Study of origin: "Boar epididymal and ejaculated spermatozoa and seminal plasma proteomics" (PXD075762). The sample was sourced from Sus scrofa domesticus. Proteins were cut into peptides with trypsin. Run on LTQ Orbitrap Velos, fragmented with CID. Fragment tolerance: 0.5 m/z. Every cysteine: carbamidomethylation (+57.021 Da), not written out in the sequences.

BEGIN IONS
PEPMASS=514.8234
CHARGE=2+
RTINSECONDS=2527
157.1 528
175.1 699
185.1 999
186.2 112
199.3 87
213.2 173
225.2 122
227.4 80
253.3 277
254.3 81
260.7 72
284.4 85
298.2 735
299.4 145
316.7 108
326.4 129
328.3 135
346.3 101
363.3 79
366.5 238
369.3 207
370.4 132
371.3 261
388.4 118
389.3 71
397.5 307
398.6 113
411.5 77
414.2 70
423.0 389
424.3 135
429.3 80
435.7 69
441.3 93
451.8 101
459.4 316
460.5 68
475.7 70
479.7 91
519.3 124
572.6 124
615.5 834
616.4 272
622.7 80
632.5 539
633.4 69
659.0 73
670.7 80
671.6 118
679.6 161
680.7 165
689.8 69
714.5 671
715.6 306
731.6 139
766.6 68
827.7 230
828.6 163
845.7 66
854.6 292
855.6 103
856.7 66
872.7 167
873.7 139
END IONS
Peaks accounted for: 157.1 (a2 or y1-H2O) | 175.1 (y1) | 185.1 (b2) | 298.2 (b3) | 366.5 (y6++) | 369.3 (a4) | 388.4 (y3) | 397.5 (b4) | 398.6 (b4 isotope) | 423.0 (y7++) | 519.3 (y4) | 632.5 (y5) | 633.4 (y5 isotope) | 731.6 (y6) | 854.6 (b8) | 855.6 (b8 isotope)
Leading candidate: ALLVLMGRR
Assignment confidence: firm, 99%
Formula: C45H85N15O10S
Explained intensity: 43%
Precursor neutral mass: 1027.632 Da